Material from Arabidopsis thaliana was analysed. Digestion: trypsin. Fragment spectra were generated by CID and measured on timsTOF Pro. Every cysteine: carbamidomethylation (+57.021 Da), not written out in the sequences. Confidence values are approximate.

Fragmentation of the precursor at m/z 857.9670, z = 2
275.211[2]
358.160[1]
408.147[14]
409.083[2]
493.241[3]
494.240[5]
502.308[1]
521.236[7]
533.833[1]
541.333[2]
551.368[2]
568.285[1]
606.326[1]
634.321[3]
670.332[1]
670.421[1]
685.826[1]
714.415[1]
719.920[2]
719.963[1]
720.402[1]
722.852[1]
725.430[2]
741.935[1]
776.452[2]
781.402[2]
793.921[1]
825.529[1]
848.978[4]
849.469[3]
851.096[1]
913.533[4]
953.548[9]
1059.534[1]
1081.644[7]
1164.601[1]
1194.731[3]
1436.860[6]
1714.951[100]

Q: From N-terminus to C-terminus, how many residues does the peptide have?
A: 14 residues in total.

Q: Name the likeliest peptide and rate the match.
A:
#1 YDEIIKEVSSYLKK (confident, 99%)

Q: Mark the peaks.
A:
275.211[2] y2
358.160[1] unknown
408.147[14] b3
409.083[2] unknown
493.241[3] a4
494.240[5] unknown
502.308[1] unknown
521.236[7] b4
533.833[1] unknown
541.333[2] unknown
551.368[2] y4
568.285[1] unknown
606.326[1] a5
634.321[3] b5
670.332[1] unknown
670.421[1] unknown
685.826[1] unknown
714.415[1] unknown
719.920[2] unknown
719.963[1] unknown
720.402[1] unknown
722.852[1] unknown
725.430[2] y6
741.935[1] unknown
776.452[2] y13++
781.402[2] unknown
793.921[1] unknown
825.529[1] unknown
848.978[4] prec-H2O++
849.469[3] prec-NH3++
851.096[1] unknown
913.533[4] unknown
953.548[9] y8
1059.534[1] unknown
1081.644[7] y9
1164.601[1] b10
1194.731[3] y10
1436.860[6] y12
1714.951[100] prec

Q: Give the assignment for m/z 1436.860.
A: The annotation at m/z 1436.860 is y12, which stands for the last 12 residues (EIIKEVSSYLKK), charge 1+.

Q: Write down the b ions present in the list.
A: b3, b4, b5 and b10.

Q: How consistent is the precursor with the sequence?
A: Since the calculated m/z is 857.9667, the error works out to +0.3 ppm.

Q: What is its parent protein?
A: Elongation factor 1-alpha 1 (A1, P0DH99), residues 167 to 180; number of other genes with the same peptide: 2.